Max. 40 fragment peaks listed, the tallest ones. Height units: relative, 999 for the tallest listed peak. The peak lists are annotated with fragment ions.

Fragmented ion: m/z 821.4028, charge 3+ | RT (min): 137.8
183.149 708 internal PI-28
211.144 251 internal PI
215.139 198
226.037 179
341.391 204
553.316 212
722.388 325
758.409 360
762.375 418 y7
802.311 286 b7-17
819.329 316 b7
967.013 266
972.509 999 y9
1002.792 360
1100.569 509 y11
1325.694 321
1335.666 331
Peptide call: QNDVSQM(ox)PIVSFGAPIGSISENR
Match probability: 60%
Other candidates: none close

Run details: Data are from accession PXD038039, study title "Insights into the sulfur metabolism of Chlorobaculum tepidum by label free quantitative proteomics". Sample species: Chlorobaculum tepidum TLS. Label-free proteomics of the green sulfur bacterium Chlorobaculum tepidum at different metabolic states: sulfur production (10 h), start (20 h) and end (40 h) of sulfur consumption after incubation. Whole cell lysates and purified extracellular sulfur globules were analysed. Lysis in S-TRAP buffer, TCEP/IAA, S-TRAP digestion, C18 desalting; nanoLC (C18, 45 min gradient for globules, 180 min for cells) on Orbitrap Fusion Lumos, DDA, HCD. Sample conditions: material: whole cell lysate; time: 40 hours post incubation. The proteins were cleaved with trypsin. The technique used to fragment the peptides was HCD.